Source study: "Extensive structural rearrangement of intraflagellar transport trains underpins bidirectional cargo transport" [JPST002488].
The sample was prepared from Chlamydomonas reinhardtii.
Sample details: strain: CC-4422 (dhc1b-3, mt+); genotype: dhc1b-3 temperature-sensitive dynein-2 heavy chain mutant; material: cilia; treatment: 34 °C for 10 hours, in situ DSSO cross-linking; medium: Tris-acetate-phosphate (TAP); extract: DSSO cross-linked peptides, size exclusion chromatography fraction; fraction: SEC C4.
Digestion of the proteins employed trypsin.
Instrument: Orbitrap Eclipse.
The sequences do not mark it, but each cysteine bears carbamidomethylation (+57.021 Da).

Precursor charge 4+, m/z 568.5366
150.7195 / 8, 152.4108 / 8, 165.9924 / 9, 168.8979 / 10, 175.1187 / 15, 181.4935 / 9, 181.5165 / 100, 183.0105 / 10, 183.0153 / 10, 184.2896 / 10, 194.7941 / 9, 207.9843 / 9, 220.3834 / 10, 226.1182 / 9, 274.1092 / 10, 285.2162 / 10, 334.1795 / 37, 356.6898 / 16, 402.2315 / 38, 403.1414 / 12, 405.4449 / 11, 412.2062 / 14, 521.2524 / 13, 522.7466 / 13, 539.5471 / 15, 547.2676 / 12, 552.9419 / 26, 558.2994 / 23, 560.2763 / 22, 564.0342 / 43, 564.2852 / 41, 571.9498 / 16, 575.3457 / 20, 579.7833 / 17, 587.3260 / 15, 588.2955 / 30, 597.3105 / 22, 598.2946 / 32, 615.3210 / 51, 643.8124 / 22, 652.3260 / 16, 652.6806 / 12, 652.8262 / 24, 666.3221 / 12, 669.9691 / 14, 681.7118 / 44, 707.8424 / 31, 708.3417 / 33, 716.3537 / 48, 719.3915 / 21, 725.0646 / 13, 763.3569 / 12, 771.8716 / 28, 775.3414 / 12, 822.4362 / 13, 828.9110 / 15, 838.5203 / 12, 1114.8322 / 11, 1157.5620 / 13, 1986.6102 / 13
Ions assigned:
y1	175.1187
y4	575.3457
y6++	402.2315
y9++	588.2955
y10++	652.3260
y11++	716.3537
y13++	828.9110
y13+++	552.9419
y14+++	571.9498
b5	558.2994
b6	615.3210
b7++	356.6898
y9-NH3++	579.7833
y10-NH3++	643.8124
y11-NH3++	707.8424
y12-NH3++	771.8716
b6-H2O	597.3105
b6-NH3	598.2946
b8-NH3++	412.2062
a6	587.3260
p-H2O++++	564.0342
p-NH3++++	564.2852
internal PQ	226.1182
y10++ iso1	652.8262
y11-NH3++ iso1	708.3417
Best hit: RLSSNGPQQQQEDIDLMRR
Assignment confidence: 0.99
Chemical formula: C91H155N33O33S | Calculated mass: 2270.1186 Da | Precursor error: -0.6 ppm | Intensity explained: 54% | Protein match: Kinesin motor domain-containing protein (CHLRE_19g750197v5, A0A2K3CNE1) | Residues: 676-694 | Precursor neutral mass: 2270.117 Da